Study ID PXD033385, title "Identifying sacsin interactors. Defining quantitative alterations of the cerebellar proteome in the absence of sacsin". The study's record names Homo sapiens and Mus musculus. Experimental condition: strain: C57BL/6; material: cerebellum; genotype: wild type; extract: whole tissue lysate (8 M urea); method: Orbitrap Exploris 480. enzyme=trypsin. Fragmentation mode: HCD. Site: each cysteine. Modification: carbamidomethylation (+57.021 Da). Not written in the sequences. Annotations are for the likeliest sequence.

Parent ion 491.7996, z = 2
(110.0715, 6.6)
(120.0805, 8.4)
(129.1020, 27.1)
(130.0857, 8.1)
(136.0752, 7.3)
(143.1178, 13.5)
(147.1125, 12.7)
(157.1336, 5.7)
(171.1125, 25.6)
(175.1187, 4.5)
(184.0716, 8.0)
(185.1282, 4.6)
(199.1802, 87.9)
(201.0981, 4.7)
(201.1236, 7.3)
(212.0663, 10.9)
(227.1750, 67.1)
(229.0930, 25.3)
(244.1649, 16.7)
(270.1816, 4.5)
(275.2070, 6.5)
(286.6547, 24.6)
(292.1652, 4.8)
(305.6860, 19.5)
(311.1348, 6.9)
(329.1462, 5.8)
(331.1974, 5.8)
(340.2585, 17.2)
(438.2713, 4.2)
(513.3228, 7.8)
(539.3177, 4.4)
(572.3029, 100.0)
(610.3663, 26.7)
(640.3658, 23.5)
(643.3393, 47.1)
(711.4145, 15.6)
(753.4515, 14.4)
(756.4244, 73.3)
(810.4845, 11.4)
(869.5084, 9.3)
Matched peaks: y6 572.3029, a2 199.1802, y8 756.4244, b2 227.1750, y7 643.3393, y1-H2O 129.1020, y6^2 286.6547, b3 340.2585, y2 244.1649, y1 147.1125, y9 869.5084, y1-NH3 130.0857, y3 331.1974, int. PGSS 329.1462, int. LA-CO 157.1336, int. LA 185.1282
ID: LLLAPGSSPK 99%
Formula: C45H79N11O13
Calculated monoisotopic mass: 981.5859 Da
Mass error: -1.3 ppm
Intensity explained: 65%
Cleavages seen: 7 of 9
Order not shown by the fragments: P5-S7